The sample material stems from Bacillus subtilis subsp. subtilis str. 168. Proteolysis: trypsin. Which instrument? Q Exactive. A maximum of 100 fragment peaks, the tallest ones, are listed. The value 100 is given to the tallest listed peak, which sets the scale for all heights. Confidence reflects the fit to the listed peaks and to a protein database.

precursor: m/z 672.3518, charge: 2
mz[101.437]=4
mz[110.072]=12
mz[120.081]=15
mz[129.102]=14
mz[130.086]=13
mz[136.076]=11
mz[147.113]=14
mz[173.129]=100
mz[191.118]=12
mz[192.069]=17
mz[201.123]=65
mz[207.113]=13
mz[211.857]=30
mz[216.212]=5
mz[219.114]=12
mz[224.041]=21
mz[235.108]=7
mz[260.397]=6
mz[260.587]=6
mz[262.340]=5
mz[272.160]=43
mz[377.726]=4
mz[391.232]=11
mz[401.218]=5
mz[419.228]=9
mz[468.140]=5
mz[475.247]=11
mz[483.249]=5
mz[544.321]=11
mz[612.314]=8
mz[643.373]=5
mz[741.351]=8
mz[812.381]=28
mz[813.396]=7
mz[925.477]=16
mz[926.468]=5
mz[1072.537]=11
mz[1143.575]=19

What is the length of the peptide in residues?
Residues: 12.

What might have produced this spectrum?
  SIAFLAEHEAQK (confidence 0.99)

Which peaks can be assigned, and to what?
110.072 [imm H], 120.081 [imm F], 129.102 [y(1)-H2O], 130.086 [y(1)-NH3], 147.113 [y(1)], 173.129 [a(2)], 191.118 [int. AF-CO], 201.123 [b(2)], 219.114 [int. AF], 272.160 [b(3)], 391.232 [a(4)], 401.218 [b(4)-H2O], 419.228 [b(4)], 475.247 [y(4)], 612.314 [y(5)], 741.351 [y(6)], 812.381 [y(7)], 925.477 [y(8)], 1072.537 [y(9)], 1143.575 [y(10)]